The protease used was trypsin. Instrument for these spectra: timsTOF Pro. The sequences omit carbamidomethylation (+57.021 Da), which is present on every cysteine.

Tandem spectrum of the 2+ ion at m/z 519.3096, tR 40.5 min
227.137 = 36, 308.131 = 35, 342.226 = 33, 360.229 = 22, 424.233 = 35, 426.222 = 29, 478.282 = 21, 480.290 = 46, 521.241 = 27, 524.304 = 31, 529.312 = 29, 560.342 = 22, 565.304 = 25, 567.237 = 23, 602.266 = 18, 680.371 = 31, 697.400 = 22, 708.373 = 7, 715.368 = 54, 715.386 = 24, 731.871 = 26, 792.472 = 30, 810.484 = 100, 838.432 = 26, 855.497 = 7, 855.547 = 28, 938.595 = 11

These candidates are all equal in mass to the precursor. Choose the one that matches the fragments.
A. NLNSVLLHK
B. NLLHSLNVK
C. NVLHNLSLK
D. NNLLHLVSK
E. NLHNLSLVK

Answer: B (NLLHSLNVK).

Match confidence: firm, 99%
Ion assignments:
- 360.229: y(3)
- 478.282: b(4)
- 560.342: y(5)
- 565.304: b(5)
- 680.371: y(6)-NH3
- 697.400: y(6)
- 792.472: y(7)-H2O
- 810.484: y(7)